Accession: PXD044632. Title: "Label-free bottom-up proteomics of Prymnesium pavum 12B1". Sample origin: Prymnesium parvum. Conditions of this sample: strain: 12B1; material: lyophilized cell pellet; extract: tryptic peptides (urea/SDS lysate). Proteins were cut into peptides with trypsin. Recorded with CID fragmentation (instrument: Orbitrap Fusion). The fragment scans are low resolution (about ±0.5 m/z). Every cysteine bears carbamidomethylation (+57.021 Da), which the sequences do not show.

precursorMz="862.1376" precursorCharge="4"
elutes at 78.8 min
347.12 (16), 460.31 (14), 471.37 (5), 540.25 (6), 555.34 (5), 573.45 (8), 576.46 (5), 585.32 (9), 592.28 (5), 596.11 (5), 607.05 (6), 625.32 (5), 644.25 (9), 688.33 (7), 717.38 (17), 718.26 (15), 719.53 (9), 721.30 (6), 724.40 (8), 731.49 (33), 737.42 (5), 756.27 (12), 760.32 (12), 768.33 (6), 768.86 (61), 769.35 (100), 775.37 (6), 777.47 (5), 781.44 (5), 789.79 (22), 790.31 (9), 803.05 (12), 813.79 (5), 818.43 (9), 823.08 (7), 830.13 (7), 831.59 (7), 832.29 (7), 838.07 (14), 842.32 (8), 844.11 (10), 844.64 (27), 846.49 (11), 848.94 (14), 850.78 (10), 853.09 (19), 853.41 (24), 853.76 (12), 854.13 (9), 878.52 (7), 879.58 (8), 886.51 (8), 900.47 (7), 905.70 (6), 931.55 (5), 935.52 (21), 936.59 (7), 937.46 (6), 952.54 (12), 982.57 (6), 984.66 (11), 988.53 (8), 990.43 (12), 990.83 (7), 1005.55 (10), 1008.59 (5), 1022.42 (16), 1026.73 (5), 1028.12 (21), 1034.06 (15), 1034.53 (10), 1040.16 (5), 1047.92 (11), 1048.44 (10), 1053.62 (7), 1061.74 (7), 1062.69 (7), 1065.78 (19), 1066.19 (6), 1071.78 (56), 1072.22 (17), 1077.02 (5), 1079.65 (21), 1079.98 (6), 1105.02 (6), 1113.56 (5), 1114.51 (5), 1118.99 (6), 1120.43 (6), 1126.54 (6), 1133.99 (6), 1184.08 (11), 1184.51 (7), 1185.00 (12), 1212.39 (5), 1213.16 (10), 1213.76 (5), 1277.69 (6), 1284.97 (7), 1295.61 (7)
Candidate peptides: {"KEAEGCDCLQGFNM[Oxidation]THSLGGGTGSGM[Oxidation]GTLLISK": 0.99}
Modified residues: oxidation on M14 and oxidation on M26 | Matched intensity: 25% | Neutral mass: 3444.521 Da | Order taken from the database: K1-D7, C8-T15, H16-L18, G27-T28, S32-K33
Ion assignments:
1071.78  b31+++
731.49  y7
935.52  y9
1079.65  y11
347.12  y3
1022.42  y10
460.31  y4
756.27  b21+++
1047.92  b18++
1184.08  b22++
1005.55  y10-NH3
790.31  b7
879.58  b15++
886.51  y19-H2O++ or y26+++
573.45  y5
936.59  y9 13C
878.52  y8
1277.69  y14-NH3
1105.02  b20++
555.34  y5-H2O